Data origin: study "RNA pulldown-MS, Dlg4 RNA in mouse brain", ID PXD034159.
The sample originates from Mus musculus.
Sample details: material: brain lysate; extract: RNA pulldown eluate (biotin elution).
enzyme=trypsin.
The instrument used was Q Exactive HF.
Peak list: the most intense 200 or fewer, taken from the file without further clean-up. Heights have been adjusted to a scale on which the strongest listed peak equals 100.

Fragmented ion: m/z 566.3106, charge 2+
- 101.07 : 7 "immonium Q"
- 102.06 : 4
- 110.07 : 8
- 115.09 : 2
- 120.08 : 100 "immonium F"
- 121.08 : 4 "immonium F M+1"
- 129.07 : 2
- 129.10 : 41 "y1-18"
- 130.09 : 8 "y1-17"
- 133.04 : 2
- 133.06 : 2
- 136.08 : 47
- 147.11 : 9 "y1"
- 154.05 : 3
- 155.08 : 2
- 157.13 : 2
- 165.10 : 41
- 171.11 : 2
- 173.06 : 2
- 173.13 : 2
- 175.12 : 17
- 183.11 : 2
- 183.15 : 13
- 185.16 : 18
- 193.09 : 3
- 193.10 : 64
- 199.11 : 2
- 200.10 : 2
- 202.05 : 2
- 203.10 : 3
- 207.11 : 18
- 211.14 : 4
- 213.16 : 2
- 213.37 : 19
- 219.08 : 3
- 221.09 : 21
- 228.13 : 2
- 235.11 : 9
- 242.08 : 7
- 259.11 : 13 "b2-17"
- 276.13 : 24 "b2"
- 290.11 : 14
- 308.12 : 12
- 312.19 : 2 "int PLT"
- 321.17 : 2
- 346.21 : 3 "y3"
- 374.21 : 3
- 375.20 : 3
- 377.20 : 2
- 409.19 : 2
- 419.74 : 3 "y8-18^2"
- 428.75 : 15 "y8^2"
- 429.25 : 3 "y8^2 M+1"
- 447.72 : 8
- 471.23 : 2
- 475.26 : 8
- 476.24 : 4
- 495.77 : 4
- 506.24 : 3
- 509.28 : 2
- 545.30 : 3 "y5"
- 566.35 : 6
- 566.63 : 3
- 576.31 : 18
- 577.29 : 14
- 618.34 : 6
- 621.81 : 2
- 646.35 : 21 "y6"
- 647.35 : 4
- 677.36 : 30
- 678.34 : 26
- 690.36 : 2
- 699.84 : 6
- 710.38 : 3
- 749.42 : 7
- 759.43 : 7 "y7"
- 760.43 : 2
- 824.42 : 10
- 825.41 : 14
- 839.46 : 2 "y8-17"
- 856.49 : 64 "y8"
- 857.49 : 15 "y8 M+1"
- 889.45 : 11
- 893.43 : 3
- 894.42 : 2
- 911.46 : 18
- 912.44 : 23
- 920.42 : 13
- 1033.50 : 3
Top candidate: FQPLTAQQAK (confident)
Modified residues: none
Chemical formula: C51H82N14O15
Calculated mass: 1130.6084 Da
Intensity explained: 35%
Cleavages seen: 6 of 9
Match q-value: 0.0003
Source protein: Cyclin-dependent kinase-like 5 (Cdkl5, Q3UTQ8)
Position in protein: 859-868
Precursor neutral mass: 1130.607 Da
Residues the ladder does not order: F1-Q2, A6-Q7, Q8-A9
Another precursor seems to contribute: GYSFTTTAER (2+), giving y1 = 175.12, b2 = 221.09, b3 = 308.12, y3 = 375.20, y4 = 476.24, y5 = 577.29, y6 = 678.34, y7 = 825.41, y8 = 912.44